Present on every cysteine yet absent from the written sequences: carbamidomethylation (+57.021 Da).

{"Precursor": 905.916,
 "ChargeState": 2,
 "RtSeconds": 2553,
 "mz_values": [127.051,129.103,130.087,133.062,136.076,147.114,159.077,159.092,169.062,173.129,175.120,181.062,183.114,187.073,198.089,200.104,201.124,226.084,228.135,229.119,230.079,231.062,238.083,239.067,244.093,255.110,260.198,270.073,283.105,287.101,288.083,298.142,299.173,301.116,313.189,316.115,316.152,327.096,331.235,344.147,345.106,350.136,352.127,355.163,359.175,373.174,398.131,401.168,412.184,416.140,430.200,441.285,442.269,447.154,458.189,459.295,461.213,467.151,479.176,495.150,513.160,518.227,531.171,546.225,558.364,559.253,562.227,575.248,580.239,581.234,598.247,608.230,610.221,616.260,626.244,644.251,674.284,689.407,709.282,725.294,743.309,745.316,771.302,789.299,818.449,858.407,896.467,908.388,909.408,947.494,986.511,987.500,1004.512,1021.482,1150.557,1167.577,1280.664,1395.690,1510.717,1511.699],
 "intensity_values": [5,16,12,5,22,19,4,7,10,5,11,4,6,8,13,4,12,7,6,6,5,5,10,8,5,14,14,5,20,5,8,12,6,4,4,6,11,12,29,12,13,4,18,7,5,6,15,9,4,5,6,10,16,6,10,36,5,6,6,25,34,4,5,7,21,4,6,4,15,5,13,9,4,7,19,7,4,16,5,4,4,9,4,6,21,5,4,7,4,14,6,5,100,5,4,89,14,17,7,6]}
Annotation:
1004.512	y9
1167.577	y10
459.295	y4
513.160	b6-H2O
331.235	y3
136.076	imm Y
818.449	y7
558.364	y5
283.105	b4-H2O
626.244	b7-H2O
147.114	y1
1395.690	y12
442.269	y4-NH3
129.103	y1-H2O
689.407	y6
398.131	b5-H2O
260.198	y2
947.494	y8
1280.664	y11
345.106	internal-GGN[Deamidated]N[Deamidated]
201.124	internal-N[Deamidated]L-CO
344.147	internal-N[Deamidated]N[Deamidated]L
130.087	y1-NH3
441.285	y4-H2O
169.062	b2-H2O
401.168	internal-GN[Deamidated]N[Deamidated]L
288.083	internal-GN[Deamidated]N[Deamidated]
187.073	b2
226.084	b3-H2O
616.260	a7
1510.717	y13
644.251	b7
299.173	internal-VQA
228.135	internal-VQ
316.115	internal-GEE
479.176	internal-YGEE
447.154	internal-GEEM
229.119	internal-N[Deamidated]L
986.511	y9-H2O
230.079	internal-GGN[Deamidated]
231.062	internal-N[Deamidated]N[Deamidated]
531.171	b6
287.101	internal-GGGN[Deamidated]
244.093	b3
359.175	internal-MVQ
416.140	b5
301.116	b4
1150.557	y10-NH3
200.104	internal-QA
159.077	a2
313.189	internal-QAL
350.136	internal-YGE
Sequences that fit:
1) EGGGN[Deamidated]N[Deamidated]LYGEEMVQALK (confidence 0.99)
Modifications: deamidation on N5 and deamidation on N6
Molecular formula: C76H119N19O30S
Matched intensity: 68%
Bond coverage: 15 of 16
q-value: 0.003
Protein's organism: Homo sapiens
Residues the ladder does not order: E1-G2

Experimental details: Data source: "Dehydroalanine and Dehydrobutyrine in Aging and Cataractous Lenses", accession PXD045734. In terms of species, the sample is from Homo sapiens. Experimental condition: material: lens fiber cells; extract: urea-insoluble fraction; lens region: inner nucleus. The peptides result from digestion with trypsin. Fragment spectra were generated by HCD and measured on Q Exactive.